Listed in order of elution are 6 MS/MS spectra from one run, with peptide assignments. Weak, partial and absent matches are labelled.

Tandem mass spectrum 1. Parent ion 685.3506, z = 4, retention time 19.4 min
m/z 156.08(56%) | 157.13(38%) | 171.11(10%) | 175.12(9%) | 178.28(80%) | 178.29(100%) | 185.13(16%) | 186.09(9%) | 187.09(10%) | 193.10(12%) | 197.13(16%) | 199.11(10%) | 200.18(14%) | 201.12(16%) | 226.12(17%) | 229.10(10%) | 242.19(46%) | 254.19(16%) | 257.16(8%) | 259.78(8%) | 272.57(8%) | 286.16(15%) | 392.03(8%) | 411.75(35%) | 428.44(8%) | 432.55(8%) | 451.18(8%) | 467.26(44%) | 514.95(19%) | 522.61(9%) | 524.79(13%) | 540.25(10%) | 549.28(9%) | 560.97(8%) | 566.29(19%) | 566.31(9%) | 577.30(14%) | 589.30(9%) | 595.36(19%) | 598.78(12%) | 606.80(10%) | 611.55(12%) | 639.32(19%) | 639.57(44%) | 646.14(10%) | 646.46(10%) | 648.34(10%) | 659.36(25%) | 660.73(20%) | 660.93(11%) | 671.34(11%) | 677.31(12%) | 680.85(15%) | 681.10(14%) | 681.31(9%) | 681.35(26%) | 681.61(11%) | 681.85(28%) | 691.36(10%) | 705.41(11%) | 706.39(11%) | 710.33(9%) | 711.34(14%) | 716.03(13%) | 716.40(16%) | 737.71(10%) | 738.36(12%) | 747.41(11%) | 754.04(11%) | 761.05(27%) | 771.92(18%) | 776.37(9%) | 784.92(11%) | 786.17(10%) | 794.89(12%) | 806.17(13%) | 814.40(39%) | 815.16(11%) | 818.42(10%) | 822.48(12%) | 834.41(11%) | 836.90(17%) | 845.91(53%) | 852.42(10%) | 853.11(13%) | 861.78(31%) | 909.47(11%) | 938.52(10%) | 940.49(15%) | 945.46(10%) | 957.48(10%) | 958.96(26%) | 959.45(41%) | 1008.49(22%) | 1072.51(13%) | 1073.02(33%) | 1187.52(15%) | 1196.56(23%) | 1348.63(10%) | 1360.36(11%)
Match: ALLC(+57.02)HDTFTHPQPTAPEVQKPTLH
Assignment confidence: confident
Lower-ranked matches: -
Fragment matches: y1 156.08, b15(2+) 845.91, y4 467.26, y22(4+) 13C 639.57, b17(2+) 13C 959.45, y21(3+) 814.40, a2 157.13, y7(2+) 411.75, b19(2+) 13C 1073.02, b23(3+) 861.78, y20(3+) 761.05, b17(2+) 958.96, precursor-NH3(4+) 13C 681.35, y12(2+) 659.36, b10 1196.56, b18(2+) 1008.49, y5 595.36, y14(3+) 514.95, y22(4+) 639.32, y14(2+) 771.92, b15-H2O(2+) 836.90, b2 185.13, precursor-H2O(4+) 680.85, precursor-NH3(4+) 681.10, b12(2+) 711.34, b5-H2O 577.30, b19(2+) 1072.51, y9(2+) 524.79, b10(2+) 598.78, y7 822.48, y6-NH3 706.39, y6-H2O 705.41, b6 710.33

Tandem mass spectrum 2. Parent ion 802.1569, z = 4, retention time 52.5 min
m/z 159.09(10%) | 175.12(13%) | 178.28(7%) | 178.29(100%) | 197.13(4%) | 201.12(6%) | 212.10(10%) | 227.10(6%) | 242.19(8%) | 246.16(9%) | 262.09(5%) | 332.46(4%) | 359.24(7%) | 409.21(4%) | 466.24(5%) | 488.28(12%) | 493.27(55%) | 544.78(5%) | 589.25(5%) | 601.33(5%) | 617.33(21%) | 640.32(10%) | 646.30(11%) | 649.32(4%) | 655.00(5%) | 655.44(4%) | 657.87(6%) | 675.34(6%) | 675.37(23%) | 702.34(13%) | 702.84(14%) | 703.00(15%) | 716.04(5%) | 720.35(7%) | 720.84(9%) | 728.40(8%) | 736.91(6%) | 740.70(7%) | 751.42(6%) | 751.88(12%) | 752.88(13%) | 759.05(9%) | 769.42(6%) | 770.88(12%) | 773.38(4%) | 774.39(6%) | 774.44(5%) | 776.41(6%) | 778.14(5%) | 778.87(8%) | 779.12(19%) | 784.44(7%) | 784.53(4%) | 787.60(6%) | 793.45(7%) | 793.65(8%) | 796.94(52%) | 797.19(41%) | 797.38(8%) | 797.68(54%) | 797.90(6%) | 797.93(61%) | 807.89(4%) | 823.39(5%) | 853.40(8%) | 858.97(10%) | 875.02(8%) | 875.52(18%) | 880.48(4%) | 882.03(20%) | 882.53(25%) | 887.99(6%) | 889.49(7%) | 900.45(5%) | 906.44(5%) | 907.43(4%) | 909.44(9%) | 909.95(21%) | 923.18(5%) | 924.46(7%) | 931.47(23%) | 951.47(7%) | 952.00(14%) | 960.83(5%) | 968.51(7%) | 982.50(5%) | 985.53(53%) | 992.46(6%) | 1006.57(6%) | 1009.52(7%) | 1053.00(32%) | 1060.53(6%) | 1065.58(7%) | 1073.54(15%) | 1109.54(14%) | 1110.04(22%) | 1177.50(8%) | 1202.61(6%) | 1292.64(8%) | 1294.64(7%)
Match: LKEDYPDKVLIASIMGENEQQWEELAR isolated at M+1
Assignment confidence: confident
Lower-ranked matches: -
Fragment matches: y7 931.47, y5 617.33, b19(2+) 1073.54, b17(2+) 952.00, y1 175.12, y4 488.28, b15(2+) 858.97, immonium W 159.09, y2 246.16, b2 242.19, b14-H2O(2+) 784.44, y3 359.24, b22(2+) 1294.64, b14(2+) 793.45, b11(2+) 657.87, b13(2+) 736.91, b19(3+) 716.04, y7(2+) 466.24, b23(3+) 906.44, b10(2+) 601.33, b9(2+) 544.78, b5 649.32

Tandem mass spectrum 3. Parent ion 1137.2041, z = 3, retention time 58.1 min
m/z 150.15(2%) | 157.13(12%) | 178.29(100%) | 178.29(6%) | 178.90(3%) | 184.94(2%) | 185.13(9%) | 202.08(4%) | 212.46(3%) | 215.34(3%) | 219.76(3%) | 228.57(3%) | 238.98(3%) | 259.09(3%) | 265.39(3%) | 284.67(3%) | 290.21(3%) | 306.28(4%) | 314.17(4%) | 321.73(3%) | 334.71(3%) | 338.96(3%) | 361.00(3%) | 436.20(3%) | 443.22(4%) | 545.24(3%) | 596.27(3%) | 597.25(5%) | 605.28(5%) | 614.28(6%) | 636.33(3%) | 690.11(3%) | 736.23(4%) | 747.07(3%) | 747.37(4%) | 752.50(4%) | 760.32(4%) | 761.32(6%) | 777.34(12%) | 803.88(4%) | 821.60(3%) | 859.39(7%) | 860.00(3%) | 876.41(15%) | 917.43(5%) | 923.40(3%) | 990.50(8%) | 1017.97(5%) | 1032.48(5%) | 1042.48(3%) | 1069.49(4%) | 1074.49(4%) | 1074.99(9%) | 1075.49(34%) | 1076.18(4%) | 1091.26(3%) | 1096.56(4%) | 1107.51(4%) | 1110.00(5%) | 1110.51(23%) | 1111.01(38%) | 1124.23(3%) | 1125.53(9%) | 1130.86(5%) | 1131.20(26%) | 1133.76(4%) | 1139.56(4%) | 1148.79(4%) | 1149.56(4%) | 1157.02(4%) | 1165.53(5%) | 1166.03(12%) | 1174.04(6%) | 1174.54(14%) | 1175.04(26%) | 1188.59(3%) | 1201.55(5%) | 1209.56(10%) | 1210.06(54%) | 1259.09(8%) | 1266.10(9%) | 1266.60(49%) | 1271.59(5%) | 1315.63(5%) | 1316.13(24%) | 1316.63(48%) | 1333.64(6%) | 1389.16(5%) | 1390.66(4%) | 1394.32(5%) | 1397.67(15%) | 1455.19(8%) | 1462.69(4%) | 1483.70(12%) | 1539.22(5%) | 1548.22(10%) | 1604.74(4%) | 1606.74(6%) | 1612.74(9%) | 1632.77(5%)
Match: unknown

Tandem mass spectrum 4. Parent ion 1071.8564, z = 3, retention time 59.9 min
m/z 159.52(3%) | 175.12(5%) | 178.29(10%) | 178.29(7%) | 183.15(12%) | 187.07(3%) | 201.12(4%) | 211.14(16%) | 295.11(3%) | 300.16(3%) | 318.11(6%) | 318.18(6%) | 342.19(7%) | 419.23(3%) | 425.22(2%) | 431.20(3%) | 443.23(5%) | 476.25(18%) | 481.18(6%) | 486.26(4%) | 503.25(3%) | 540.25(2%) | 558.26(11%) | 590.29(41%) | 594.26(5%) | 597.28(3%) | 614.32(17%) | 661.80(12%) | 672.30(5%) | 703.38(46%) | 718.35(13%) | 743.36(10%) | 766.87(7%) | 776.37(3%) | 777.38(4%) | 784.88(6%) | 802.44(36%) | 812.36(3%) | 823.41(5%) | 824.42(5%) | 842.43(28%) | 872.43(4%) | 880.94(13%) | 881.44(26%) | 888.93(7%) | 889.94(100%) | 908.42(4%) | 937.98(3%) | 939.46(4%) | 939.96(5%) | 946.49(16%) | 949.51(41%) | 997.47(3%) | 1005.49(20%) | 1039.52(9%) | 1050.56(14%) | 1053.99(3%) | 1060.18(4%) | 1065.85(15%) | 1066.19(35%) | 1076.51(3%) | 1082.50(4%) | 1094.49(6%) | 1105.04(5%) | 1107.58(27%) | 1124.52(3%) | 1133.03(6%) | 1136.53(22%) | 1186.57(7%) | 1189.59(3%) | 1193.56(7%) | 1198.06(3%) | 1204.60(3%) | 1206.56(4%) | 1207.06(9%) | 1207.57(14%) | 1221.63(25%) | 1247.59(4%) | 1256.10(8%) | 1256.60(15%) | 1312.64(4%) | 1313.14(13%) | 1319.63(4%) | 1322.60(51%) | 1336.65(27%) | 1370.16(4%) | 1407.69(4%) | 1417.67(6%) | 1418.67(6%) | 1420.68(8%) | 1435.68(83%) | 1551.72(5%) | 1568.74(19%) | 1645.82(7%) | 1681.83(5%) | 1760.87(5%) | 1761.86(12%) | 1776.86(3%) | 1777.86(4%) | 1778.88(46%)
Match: DIKEQEVYMGEIPLMTDNGTFVINGTE(+14.02)R
Assignment confidence: fairly confident
Lower-ranked matches: -
Fragment matches: y16(2+) 889.94, b12 1435.68, b11 1322.60, y6 703.38, y16 1778.88, y5 590.29, y8 949.51, y7 802.44, precursor-NH3(3+) 1066.19, b7 842.43, y10 1107.58, y12 1336.65, y16-NH3(2+) 881.44, y11 1221.63, b9 1136.53, b8 1005.49, y14 1568.74, y4 476.25, b5 614.32, internal IP 211.14, y17(2+) 946.49, b22(2+) 13C 1256.60, precursor-H2O(3+) 1065.85, b21(2+) 13C2 1207.57, y9 1050.56, y16-H2O(2+) 880.94, b12(2+) 718.35, b23(2+) 13C 1313.14, b11(2+) 661.80, y16-NH3 1761.86, internal IP-CO 183.15, internal PLMTD 558.26, b6 743.36, y19(2+) 1039.52, b21(2+) 13C 1207.06, b22(2+) 1256.10, y13-NH3 1420.68, b15(2+) 888.93, y21(2+) 1186.57, internal PLM 342.19, b10 1193.56, b14 1645.82, b13(2+) 766.87, internal MGE 318.11, b12-H2O 13C 1418.67, b12-H2O 1417.67, y2 318.18, internal YMGE 481.18, y14(2+) 784.88, b20(2+) 1133.03, internal PLMTDN 672.30, b7-H2O 824.42, y20(2+) 1105.04, b16(2+) 13C 939.96, y16-H2O 1760.87, y1 175.12, y15 1681.83, y14-NH3 1551.72, b14(2+) 823.41, internal PLMT 443.23, b21(2+) 1206.56, b23(2+) 1312.64, y12-NH3 1319.63, b15 13C 1777.86, a12 1407.69, b4 486.26, b16(2+) 939.46, b22-NH3(2+) 1247.59, b19(2+) 1082.50, a2 201.12, b8(2+) 503.25, b15 1776.86, internal GE 187.07, b18(2+) 1053.99, b10(2+) 597.28, b20-NH3(2+) 1124.52, b21-NH3(2+) 1198.06, internal MGEI 431.20, y11-NH3 1204.60, internal GEI 300.16, y3 419.23, internal YM 295.11, y17-NH3(2+) 937.98

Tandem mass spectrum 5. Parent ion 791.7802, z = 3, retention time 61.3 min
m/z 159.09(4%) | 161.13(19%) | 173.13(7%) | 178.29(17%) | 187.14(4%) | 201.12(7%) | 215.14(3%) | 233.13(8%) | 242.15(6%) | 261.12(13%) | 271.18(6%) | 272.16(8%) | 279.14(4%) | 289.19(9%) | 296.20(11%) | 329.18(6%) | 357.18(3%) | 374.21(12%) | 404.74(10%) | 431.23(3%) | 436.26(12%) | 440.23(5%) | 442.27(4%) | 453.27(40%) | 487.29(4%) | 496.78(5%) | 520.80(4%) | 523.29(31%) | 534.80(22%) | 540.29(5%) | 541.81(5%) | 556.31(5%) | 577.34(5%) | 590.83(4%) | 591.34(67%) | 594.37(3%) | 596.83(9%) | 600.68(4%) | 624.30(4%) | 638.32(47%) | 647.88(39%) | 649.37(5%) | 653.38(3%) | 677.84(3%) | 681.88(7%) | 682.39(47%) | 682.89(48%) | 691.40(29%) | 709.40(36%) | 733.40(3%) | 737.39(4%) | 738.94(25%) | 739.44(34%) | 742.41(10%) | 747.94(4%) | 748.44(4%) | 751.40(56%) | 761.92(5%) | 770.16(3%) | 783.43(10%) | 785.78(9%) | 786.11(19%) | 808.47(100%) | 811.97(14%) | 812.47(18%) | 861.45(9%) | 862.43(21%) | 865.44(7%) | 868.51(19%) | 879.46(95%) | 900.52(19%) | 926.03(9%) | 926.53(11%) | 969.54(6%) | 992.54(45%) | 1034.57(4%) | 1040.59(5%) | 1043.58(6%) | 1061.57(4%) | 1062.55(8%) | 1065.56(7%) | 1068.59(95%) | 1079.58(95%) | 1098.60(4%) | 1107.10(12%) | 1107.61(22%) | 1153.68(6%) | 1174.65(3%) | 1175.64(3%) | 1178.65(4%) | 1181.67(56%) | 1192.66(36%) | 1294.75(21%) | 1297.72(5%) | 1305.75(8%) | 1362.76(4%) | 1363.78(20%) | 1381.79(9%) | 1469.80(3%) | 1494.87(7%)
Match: unknown

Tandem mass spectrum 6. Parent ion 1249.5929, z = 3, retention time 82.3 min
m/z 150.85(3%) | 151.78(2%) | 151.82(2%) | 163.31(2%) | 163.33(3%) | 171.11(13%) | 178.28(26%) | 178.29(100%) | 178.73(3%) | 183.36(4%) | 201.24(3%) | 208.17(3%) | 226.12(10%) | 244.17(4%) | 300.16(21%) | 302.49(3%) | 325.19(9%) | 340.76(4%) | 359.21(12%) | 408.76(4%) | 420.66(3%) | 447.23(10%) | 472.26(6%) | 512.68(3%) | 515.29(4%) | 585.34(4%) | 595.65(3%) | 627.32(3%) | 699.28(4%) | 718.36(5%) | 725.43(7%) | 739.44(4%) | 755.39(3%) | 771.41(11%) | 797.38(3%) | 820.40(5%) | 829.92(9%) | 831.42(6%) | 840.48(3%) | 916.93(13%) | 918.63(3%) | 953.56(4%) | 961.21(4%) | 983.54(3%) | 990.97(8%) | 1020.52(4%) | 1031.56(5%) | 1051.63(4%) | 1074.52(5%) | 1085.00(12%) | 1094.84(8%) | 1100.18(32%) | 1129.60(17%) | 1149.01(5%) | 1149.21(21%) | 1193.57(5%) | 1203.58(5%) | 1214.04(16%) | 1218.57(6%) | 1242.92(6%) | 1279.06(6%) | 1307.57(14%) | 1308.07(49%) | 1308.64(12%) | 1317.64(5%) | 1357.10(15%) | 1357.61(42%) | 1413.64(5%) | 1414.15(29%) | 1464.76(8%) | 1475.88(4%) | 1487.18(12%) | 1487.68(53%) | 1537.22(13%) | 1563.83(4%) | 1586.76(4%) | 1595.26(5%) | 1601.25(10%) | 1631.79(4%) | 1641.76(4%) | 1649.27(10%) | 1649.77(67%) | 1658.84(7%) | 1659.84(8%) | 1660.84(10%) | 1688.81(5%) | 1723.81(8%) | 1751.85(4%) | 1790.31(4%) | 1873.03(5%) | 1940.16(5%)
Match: GLEFPQVFIVGMEEGMFPSQMSLDEGGRLEEER isolated at M+3
Assignment confidence: fairly confident
Lower-ranked matches: -
Fragment matches: y29(2+) 13C 1649.77, y26(2+) 13C 1487.68, y23(2+) 13C 1308.07, y24(2+) 13C 1357.61, y25(2+) 13C 1414.15, b3 300.16, y24(2+) 1357.10, y23(2+) 1307.57, b2 171.11, y16(2+) 916.93, y26(2+) 1487.18, b7 771.41, b4 447.23, y29(2+) 1649.27, precursor-NH3(3+) 1242.92, y22(2+) 1279.06, y25(2+) 1413.64, y9 1074.52, y20(2+) 1149.01, b9 1031.56

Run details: Derived from Escherichia coli. The study examines how the 30S ribosomal subunit is recruited to mRNAs by ribosomal protein bS1 and RNA polymerase, combining cryo-EM, single-molecule fluorescence and whole-cell cross-linking mass spectrometry. These runs are peptide size-exclusion fractions of one cross-linked E. coli sample enriched by RNA polymerase (RpoB) pull-down, each injected once or twice. Experimental condition: fraction: peptide SEC fraction 6. The digest was prepared with trypsin. The instrument in this experiment was Orbitrap Fusion Lumos; ions were fragmented by HCD.